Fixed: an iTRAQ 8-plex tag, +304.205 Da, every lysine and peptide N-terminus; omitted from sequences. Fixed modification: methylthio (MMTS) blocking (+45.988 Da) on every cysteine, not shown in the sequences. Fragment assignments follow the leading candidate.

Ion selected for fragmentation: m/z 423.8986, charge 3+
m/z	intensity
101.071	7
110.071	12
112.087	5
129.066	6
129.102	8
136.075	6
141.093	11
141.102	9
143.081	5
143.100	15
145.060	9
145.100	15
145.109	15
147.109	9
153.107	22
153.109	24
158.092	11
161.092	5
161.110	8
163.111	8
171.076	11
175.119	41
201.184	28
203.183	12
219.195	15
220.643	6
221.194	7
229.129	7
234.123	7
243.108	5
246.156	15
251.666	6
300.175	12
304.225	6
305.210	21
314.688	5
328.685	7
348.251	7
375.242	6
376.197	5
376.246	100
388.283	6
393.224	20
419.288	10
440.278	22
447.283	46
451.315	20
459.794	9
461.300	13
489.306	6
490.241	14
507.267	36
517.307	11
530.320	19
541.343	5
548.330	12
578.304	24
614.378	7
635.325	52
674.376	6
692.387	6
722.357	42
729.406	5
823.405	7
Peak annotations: b1 376.246; y6 635.325; b2 447.283; y7 722.357; y1 175.119; y4 507.267; y5 578.304; whole tag 305.210; y3 393.224; b3-H2O 530.320; y2 246.156; y4-NH3 490.241; b3 548.330; y1-NH3 158.092; a2 419.288; int SG 145.060; y2-NH3 229.129; int GA-CO 101.071; a1 348.251; y8 823.405; b5 692.387; b5-H2O 674.376; int GA 129.066; immonium R-NH3 112.087; y3-NH3 376.197; int GAN 243.108
Rank 1: AATSGANFAR (very high)
Modifications: only the fixed ones
Molecular formula: C47[13C]7H88N17[15N]O17
Precursor mass error: -3.2 ppm
Matched intensity: 57%
Cleavages seen: 9 of 9
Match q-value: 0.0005
Observed mass: 1268.674 Da

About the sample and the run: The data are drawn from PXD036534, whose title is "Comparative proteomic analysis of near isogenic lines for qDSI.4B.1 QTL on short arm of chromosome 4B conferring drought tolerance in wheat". Sampled organism(s): Triticum aestivum. Sample details: strain: near-isogenic line pair qDSI.4B.1-8; material: flag leaf; time: 7 days after anthesis; fraction: 8. Cleavage enzyme: trypsin. Spectrometer: Q Exactive HF.